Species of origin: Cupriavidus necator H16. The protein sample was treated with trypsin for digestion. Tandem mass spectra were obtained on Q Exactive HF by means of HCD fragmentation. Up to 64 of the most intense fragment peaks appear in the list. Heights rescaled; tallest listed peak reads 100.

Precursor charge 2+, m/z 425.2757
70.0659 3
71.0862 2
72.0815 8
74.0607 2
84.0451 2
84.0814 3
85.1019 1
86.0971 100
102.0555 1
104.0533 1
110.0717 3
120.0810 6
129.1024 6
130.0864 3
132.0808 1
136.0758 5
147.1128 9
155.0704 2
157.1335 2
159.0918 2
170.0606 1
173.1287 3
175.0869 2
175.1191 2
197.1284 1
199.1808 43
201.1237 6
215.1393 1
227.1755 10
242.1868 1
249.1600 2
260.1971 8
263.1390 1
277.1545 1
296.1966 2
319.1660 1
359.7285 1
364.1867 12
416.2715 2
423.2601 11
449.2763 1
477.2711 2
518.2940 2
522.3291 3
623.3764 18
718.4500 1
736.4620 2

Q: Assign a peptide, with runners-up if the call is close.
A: LLTVYLK (0.99)

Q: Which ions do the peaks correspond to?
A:
| m/z | ion |
|---|---|
| 86.0971 | L/I immonium |
| 199.1808 | a2 |
| 623.3764 | y5 |
| 364.1867 | internal-TVY |
| 423.2601 | y3 |
| 227.1755 | b2 |
| 147.1128 | y1 |
| 260.1971 | y2 |
| 72.0815 | V immonium |
| 129.1024 | y1-H2O |
| 201.1237 | internal-TV |
| 136.0758 | Y immonium |
| 522.3291 | y4 |
| 84.0814 | K-NH3 immonium |
| 130.0864 | y1-NH3 |
| 173.1287 | internal-TV-CO |
| 477.2711 | internal-LTVY |
| 736.4620 | y6 |
| 249.1600 | internal-YL-CO |
| 416.2715 | prec-H2O++ |
| 74.0607 | T immonium |
| 263.1390 | internal-VY |
| 215.1393 | internal-LT |
| 197.1284 | internal-LT-H2O |
| 359.7285 | y6-H2O++ |
| 277.1545 | internal-YL |
| 242.1868 | y2-H2O |
| 718.4500 | y6-H2O |